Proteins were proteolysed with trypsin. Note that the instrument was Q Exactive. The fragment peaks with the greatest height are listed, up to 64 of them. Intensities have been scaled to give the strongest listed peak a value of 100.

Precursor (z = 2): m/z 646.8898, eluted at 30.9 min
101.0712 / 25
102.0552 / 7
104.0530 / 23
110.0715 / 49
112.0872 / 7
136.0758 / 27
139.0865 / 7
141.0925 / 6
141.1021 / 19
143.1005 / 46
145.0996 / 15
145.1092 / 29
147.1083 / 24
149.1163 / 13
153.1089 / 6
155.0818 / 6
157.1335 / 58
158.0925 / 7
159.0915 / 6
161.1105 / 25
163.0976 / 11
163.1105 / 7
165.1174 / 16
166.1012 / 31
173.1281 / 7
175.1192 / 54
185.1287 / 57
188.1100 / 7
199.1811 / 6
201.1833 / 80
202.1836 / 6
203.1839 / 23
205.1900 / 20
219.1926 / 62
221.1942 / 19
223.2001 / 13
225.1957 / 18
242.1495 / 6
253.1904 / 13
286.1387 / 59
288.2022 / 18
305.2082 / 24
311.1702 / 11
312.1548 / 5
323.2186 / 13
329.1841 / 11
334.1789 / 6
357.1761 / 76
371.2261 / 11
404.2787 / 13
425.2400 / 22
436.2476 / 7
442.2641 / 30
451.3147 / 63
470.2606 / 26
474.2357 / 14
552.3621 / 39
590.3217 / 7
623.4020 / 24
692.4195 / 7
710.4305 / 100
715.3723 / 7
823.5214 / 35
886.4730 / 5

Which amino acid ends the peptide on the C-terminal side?
The residue is lysine (K).

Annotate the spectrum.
{"157.13": "a2", "185.13": "b2", "242.15": "b3", "286.14": "int. LGD", "329.18": "a4", "357.18": "b4", "442.26": "a5", "451.31": "y1", "470.26": "b5", "552.36": "y2", "623.40": "y3", "692.42": "y4-18", "710.43": "y4", "823.52": "y5"}

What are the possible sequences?
ALGDLISATK[iTRAQ8plex] (confident)

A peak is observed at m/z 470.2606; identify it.
The signal at m/z 470.2606 corresponds to b5, namely the first 5 residues (ALGDL), charge 1+.

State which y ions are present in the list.
y1, y2, y3, y4 and y5.

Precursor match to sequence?
Theoretical m/z = 646.8900, thus error = -0.3 ppm.